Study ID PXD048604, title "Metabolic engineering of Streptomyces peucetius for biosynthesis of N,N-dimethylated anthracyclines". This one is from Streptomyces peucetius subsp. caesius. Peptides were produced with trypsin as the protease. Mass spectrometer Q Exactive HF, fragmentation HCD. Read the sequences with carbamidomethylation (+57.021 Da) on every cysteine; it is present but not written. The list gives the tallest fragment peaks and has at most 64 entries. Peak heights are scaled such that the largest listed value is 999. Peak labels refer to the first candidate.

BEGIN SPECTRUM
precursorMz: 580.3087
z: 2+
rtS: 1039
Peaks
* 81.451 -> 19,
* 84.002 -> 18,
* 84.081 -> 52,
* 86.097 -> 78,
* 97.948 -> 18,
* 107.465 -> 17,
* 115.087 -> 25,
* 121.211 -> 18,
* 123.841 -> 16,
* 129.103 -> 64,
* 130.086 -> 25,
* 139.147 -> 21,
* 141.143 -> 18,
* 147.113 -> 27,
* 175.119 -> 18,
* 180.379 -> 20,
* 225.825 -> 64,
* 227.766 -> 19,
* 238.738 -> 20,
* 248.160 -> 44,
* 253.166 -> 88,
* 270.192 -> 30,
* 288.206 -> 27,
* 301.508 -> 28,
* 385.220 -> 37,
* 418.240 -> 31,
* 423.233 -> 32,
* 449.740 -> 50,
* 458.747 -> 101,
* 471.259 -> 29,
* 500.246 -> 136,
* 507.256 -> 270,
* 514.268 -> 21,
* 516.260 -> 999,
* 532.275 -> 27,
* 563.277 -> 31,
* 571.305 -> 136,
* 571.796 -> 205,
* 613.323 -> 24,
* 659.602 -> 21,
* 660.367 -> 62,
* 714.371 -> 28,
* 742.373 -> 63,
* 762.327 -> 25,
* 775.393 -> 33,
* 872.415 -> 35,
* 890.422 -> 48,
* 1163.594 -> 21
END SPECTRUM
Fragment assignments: b8++ at 507.26; parent-NH3++ at 571.80; parent-H2O++ at 571.31; b4 at 500.25; b2-NH3 at 253.17; immonium L/I at 86.10; y1-H2O at 129.10; b6 at 742.37; y5 at 660.37; immonium K-NH3 at 84.08; b7++ at 449.74; y7 at 890.42; b3 at 385.22; y7-H2O at 872.42; y6 at 775.39; y3 at 418.24; b2 at 270.19; y1 at 147.11; y1-NH3 at 130.09
Candidates, best first: {"IRDDIERDK": "very strong, 99%"}
Matched intensity: 45%; Bonds covered: 6 of 8; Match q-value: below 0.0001; Protein's organism: Streptomyces peucetius; Neutral mass: 1158.603 Da